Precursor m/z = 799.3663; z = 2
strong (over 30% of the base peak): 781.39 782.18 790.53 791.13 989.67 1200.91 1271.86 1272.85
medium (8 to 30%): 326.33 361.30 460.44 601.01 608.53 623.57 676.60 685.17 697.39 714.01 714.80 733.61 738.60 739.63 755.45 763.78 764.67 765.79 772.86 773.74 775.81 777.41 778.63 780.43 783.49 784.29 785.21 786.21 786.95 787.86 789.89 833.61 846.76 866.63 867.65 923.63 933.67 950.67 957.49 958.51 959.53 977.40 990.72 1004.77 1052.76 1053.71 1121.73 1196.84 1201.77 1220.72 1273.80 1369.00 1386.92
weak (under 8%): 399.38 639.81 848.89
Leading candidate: QTGDGSWQDYVSVR
Confidence: confident, 99%
Modifications: none
Elemental formula: C68H100N20O25
Theoretical neutral mass: 1596.7168 Da
Intensity explained: 28%
Bonds covered: 8 of 13
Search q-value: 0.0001
Order not shown by the fragments: Q1-T2, G3-D4, G5-S6, S12-R14
Explained peaks: 361.30 = y3 | 460.44 = y4 | 623.57 = y5 | 685.17 = y12^2 | 738.60 = y6 | 739.63 = y6 isotope | 790.53 = prec-H2O^2 | 848.89 = y7-H2O | 866.63 = y7 | 867.65 = y7 isotope | 957.49 = b9-H2O | 1052.76 = y8 | 1053.71 = y8 isotope | 1121.73 = y9-H2O or b10-NH3 | 1196.84 = y10 | 1220.72 = b11-NH3 | 1369.00 = y12

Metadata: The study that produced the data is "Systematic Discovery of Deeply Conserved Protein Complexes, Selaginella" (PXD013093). The sample originates from Selaginella moellendorffii. Recorded for this sample: run type: fraction series; material: green tissue; extract: native protein extract, size exclusion chromatography; fraction: SEC fraction 20. Protease used: trypsin. Mass spectrometer: Orbitrap Fusion Lumos. MS2 resolution: low (0.5 m/z tolerance).